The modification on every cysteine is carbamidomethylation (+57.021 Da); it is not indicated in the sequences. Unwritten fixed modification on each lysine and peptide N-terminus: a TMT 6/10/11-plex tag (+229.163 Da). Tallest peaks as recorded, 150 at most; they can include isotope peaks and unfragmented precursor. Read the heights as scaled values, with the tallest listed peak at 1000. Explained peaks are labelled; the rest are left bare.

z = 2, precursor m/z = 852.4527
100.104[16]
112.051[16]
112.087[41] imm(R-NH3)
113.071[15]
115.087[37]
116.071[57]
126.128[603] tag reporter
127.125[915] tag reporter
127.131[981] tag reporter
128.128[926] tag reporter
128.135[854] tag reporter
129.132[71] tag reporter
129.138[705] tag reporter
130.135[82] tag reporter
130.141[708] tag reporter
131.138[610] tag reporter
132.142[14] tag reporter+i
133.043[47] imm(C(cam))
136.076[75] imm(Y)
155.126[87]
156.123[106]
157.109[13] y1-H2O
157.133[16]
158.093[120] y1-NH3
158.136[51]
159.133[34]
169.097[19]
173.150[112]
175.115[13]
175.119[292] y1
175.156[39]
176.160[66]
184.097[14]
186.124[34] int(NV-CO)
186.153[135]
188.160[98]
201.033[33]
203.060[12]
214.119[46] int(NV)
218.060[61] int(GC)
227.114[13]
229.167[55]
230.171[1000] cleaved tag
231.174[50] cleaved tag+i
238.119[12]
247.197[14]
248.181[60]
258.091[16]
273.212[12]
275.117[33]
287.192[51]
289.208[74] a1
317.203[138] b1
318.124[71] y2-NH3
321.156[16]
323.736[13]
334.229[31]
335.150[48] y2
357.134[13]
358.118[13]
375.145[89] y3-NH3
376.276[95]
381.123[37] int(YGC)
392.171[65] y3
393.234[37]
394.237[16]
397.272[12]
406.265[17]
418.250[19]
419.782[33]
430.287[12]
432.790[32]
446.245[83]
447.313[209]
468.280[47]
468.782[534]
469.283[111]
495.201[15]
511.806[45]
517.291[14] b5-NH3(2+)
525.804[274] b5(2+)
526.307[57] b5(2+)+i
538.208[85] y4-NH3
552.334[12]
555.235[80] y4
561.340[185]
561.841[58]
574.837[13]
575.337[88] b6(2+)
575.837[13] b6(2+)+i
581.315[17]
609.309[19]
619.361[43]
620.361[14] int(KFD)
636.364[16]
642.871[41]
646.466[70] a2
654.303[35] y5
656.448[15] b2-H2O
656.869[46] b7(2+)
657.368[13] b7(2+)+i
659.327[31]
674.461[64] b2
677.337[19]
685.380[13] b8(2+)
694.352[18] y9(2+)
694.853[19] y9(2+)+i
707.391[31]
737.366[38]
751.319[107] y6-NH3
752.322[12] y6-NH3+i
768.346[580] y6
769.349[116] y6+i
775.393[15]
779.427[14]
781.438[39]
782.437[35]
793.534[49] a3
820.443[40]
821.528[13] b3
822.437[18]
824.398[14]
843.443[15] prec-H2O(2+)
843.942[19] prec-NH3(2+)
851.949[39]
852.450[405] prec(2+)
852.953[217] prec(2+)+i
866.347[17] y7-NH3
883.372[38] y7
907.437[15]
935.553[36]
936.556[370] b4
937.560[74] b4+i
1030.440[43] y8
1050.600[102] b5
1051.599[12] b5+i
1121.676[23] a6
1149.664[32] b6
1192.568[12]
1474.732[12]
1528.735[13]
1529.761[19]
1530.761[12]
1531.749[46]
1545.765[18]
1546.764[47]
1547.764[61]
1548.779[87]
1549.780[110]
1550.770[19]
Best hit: SKFDNVYGCR
Conf.: high, 99%
Calculated mass: 1702.8867 Da | Error: +2.4 ppm | Cleavages seen: 9 of 9 | Neutral mass: 1702.891 Da | Residues whose order the peaks leave open: none

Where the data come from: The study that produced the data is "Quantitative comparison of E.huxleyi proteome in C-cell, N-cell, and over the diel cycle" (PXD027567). Species: Emiliania huxleyi. Proteins were digested with trypsin. Instrument: Q Exactive HF (fragmentation by HCD).